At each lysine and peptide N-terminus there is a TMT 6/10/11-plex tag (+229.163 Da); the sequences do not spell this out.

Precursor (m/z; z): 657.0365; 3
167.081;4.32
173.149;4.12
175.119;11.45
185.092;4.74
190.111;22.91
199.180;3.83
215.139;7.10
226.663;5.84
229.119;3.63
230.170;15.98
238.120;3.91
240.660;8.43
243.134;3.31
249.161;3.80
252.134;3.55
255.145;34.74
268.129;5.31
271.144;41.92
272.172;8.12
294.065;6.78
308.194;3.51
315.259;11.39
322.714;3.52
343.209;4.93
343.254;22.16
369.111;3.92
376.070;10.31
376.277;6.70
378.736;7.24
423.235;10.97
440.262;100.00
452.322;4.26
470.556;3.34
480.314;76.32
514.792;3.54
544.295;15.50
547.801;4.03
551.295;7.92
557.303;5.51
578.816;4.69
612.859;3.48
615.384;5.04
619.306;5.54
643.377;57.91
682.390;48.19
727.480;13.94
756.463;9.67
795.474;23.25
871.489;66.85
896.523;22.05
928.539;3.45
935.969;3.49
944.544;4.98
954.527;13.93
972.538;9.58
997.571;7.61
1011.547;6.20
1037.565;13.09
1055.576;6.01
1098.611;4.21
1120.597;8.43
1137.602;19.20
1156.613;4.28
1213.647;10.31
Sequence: IHYLDTTTLIEPAPR
Probability: 0.99
Mods: only the fixed ones
Calculated monoisotopic mass: 1968.0883 Da
Precursor error: -0.3 ppm
Matched intensity: 72%
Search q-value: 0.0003
Observed mass: 1968.088 Da
Peak assignments:
167.081;4.32 [unassigned]
173.149;4.12 [unassigned]
175.119;11.45 [y1]
185.092;4.74 [unassigned]
190.111;22.91 [unassigned]
199.180;3.83 [unassigned]
215.139;7.10 [int(TL)]
226.663;5.84 [unassigned]
229.119;3.63 [int(LD)]
230.170;15.98 [whole tag]
238.120;3.91 [unassigned]
240.660;8.43 [b2^2+]
243.134;3.31 [int(IE)]
249.161;3.80 [unassigned]
252.134;3.55 [unassigned]
255.145;34.74 [y2-NH3]
268.129;5.31 [unassigned]
271.144;41.92 [unassigned]
272.172;8.12 [y2]
294.065;6.78 [unassigned]
308.194;3.51 [unassigned]
315.259;11.39 [a1]
322.714;3.52 [unassigned]
343.209;4.93 [y3]
343.254;22.16 [b1]
369.111;3.92 [unassigned]
376.070;10.31 [unassigned]
376.277;6.70 [unassigned]
378.736;7.24 [b4^2+]
423.235;10.97 [y4-NH3]
440.262;100.00 [y4]
452.322;4.26 [a2]
470.556;3.34 [unassigned]
480.314;76.32 [b2]
514.792;3.54 [unassigned]
544.295;15.50 [unassigned]
547.801;4.03 [unassigned]
551.295;7.92 [y5-H2O]
557.303;5.51 [unassigned]
578.816;4.69 [b8-H2O^2+]
612.859;3.48 [unassigned]
615.384;5.04 [a3]
619.306;5.54 [unassigned]
643.377;57.91 [b3]
682.390;48.19 [y6]
727.480;13.94 [unassigned]
756.463;9.67 [b4]
795.474;23.25 [y7]
871.489;66.85 [b5]
896.523;22.05 [y8]
928.539;3.45 [unassigned]
935.969;3.49 [unassigned]
944.544;4.98 [a6]
954.527;13.93 [b6-H2O]
972.538;9.58 [b6]
997.571;7.61 [y9]
1011.547;6.20 [unassigned]
1037.565;13.09 [unassigned]
1055.576;6.01 [b7-H2O]
1098.611;4.21 [y10]
1120.597;8.43 [unassigned]
1137.602;19.20 [unassigned]
1156.613;4.28 [b8-H2O]
1213.647;10.31 [y11]

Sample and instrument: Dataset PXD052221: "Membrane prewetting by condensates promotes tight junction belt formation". In terms of species, the sample is from Canis lupus familiaris. Conditions of this sample: strain: MDCK-II. Enzyme used for proteolysis: trypsin. Which instrument? Orbitrap Fusion Lumos.